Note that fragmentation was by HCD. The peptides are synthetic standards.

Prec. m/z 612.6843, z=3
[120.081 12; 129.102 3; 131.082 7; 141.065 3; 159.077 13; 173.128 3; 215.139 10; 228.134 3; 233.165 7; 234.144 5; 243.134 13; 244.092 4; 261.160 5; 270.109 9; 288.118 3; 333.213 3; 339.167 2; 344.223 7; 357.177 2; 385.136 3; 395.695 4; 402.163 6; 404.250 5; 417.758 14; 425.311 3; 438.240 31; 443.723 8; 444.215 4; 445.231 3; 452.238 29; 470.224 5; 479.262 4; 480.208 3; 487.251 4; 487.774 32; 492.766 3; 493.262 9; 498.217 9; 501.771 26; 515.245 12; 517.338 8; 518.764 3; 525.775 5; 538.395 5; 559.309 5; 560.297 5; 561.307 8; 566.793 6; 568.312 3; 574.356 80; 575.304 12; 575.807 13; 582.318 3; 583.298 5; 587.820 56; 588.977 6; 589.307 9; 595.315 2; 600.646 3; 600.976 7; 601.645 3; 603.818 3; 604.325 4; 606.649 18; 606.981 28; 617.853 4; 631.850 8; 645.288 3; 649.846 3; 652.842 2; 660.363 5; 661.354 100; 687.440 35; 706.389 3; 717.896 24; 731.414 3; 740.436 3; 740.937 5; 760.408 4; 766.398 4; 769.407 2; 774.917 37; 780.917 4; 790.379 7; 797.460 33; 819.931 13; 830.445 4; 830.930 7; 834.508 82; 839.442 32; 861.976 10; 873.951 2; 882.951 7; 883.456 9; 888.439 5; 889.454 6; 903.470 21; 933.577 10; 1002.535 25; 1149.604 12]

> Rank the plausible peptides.
LENYRNLVFLGIAVSK
How sure: 99%

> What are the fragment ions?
{"834.508": "y8", "574.356": "y6", "687.440": "y7", "797.460": "y14^2+", "452.238": "b7^2+", "501.771": "b8^2+", "1002.535": "b8", "903.470": "b7", "417.758": "y8^2+", "243.134": "b2", "575.807": "b9^2+ isotope", "120.081": "imm. F", "1149.604": "b9", "575.304": "b9^2+", "933.577": "y9", "861.976": "y15^2+", "215.139": "a2", "493.262": "b8-NH3^2+", "631.850": "b10^2+", "517.338": "y5", "443.723": "b7-NH3^2+", "344.223": "y7^2+", "233.165": "int. FL-CO", "790.379": "b6", "566.793": "b9-NH3^2+", "404.250": "y4", "234.144": "y2", "740.937": "y13^2+ isotope", "261.160": "int. FL", "660.363": "b11^2+", "395.695": "b6^2+", "244.092": "int. EN", "740.436": "y13^2+", "333.213": "y3", "492.766": "b8-H2O^2+", "228.134": "int. NL", "129.102": "y1-H2O", "339.167": "b3-H2O", "357.177": "b3"}
Looks chimeric with: ASENLFGSWLNLNKSR, 3+, precursor 612.65. Ions: b2 159.077, b3 288.118, b4 402.163, b5 515.245, y6 731.414